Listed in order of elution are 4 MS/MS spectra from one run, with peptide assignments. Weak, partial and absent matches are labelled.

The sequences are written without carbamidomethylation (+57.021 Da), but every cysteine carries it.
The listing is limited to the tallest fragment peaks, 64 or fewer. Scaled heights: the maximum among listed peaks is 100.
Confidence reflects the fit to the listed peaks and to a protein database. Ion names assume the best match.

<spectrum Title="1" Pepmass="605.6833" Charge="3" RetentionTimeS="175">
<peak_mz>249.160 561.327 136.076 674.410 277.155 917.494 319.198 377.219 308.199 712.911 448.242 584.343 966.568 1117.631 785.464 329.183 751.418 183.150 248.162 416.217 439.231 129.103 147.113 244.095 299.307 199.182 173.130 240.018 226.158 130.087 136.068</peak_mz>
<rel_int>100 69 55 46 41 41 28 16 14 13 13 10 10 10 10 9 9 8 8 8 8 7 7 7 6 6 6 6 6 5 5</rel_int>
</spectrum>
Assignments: none
What it could be: unknown

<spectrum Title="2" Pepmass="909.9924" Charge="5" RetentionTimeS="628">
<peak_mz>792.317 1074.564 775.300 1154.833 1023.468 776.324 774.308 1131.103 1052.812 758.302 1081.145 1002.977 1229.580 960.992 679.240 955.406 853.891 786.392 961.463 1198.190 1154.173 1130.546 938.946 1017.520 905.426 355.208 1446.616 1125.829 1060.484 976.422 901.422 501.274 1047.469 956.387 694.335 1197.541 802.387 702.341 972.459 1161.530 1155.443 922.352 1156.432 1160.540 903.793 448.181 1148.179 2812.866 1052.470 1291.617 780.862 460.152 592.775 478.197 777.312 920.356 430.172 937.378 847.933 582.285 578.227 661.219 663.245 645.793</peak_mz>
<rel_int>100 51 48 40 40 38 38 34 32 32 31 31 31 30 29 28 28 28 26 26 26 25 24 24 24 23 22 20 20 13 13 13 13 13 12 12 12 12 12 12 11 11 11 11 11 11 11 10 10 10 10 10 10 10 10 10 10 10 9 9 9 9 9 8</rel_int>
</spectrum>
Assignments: none
What it could be: unknown

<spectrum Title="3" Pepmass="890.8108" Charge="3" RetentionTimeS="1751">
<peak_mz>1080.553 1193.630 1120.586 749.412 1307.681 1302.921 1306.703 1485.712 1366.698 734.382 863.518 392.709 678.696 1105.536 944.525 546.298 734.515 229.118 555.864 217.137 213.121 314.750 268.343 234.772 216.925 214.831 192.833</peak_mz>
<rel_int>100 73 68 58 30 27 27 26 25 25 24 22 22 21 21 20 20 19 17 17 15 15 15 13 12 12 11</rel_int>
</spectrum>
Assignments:
- y6, 749.412
- b10, 1080.553
- b11 +L, 1193.630
- b12 +I, 1306.703
- a2, 217.137
What it could be:
1) MLVISHDNLGLINDCLLNDFLLK (prob. 60%)

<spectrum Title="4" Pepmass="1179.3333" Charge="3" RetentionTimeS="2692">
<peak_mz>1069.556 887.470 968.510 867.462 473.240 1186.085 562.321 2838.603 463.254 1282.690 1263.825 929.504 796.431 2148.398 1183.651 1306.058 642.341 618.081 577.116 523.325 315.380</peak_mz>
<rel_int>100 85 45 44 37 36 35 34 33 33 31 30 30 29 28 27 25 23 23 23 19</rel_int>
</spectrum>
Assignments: none
What it could be: unidentified

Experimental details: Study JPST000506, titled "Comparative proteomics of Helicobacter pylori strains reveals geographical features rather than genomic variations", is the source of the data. Recorded for this sample: organism: Helicobacter pylori. The digesting enzyme was trypsin.